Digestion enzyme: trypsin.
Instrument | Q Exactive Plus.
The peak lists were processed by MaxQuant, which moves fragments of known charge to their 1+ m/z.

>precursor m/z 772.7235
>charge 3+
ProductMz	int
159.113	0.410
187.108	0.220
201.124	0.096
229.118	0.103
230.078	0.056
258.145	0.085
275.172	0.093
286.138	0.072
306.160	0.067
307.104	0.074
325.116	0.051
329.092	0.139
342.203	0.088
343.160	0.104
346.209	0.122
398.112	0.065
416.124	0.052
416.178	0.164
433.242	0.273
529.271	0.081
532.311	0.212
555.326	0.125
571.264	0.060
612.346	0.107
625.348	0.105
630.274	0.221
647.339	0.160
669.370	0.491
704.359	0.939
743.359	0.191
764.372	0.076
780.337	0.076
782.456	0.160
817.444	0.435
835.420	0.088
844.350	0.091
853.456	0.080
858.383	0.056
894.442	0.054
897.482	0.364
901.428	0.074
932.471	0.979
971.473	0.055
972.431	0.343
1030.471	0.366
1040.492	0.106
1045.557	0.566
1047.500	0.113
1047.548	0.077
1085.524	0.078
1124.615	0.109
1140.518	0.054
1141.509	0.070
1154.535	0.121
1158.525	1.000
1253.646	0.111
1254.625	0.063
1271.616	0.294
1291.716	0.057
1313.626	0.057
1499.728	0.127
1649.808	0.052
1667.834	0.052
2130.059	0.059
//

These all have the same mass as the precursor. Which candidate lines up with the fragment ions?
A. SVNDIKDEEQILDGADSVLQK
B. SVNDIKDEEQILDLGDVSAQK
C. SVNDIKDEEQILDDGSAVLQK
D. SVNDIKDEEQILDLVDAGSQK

SVNDIKDEEQILDLGDVSAQK, choice B.

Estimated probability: 0.99
Interpreted peaks:
  159.113 a2
  187.108 b2
  201.124 int. DI-CO
  229.118 int. DI
  230.078 int. ND
  258.145 y2-NH3
  275.172 y2
  286.138 int. DLG
  342.203 int. ILD
  343.160 int. NDI
  346.209 y3
  416.178 b4
  433.242 y4
  532.311 y5
  647.339 y6
  704.359 y7
  817.444 y8
  835.420 b15^2
  901.428 b8
  932.471 y9
  1030.471 b9
  1045.557 y10
  1085.524 b20^2
  1140.518 b10-H2O
  1141.509 b10-NH3
  1158.525 b10
  1271.616 b11
  1499.728 b13
  2130.059 y19